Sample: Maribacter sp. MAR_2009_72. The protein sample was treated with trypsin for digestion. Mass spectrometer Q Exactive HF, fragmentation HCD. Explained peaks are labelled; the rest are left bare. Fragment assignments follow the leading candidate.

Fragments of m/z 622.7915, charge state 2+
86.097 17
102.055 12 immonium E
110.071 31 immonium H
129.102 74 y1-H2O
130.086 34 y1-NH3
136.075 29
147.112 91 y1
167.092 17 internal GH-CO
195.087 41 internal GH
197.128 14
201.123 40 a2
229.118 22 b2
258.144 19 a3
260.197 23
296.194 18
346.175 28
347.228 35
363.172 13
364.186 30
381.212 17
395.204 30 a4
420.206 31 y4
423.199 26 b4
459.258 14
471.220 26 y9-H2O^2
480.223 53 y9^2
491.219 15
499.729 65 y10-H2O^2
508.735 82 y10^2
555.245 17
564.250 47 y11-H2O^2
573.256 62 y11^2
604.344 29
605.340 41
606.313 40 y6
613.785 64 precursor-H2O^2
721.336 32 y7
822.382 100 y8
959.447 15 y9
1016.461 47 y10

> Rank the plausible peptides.
VEGHTDSVGSEK
Confidence in the match: 0.99

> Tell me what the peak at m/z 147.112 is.
The ion observed at m/z 147.112 is y1. It represents the last residue (K), charge 1+.

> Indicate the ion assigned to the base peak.
For m/z 822.382, the assignment is y8: the last 8 residues (TDSVGSEK), charge 1+.